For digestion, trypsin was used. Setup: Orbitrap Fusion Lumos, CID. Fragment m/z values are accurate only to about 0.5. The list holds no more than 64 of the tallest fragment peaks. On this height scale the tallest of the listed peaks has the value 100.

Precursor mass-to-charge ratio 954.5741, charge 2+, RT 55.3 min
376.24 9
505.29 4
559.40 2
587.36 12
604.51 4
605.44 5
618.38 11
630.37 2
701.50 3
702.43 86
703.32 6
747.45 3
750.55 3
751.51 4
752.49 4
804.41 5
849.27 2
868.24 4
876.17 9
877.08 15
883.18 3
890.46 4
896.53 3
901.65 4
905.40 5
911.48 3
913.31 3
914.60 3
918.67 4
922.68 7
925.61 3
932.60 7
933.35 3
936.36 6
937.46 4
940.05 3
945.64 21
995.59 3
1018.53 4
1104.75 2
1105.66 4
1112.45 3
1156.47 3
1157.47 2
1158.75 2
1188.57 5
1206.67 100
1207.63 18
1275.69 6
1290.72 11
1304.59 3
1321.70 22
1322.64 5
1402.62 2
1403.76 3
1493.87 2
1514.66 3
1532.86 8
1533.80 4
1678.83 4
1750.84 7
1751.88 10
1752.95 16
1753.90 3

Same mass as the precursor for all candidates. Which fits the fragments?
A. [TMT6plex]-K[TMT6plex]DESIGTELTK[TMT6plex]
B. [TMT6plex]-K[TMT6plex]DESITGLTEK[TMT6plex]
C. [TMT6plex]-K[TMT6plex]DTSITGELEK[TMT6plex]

The peptide is [TMT6plex]-K[TMT6plex]DTSITGELEK[TMT6plex] (C).

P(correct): 99%
Peak labels: {"376.24": "y(1)", "505.29": "y(2)", "618.38": "y(3)", "747.45": "y(4)", "804.41": "y(5)", "905.40": "y(6)", "1018.53": "y(7)", "1105.66": "y(8)", "1206.67": "y(9)", "1321.70": "y(10)", "587.36": "b(1)", "702.43": "b(2)", "890.46": "b(4)", "1104.75": "b(6)", "1290.72": "b(8)", "1403.76": "b(9)", "1532.86": "b(10)", "1188.57": "y(9)-H2O", "1304.59": "y(10)-NH3", "559.40": "a(1)", "945.64": "parent-H2O^2+", "703.32": "b(2) isotope", "1207.63": "y(9) isotope", "1322.64": "y(10) isotope", "1533.80": "b(10) isotope"}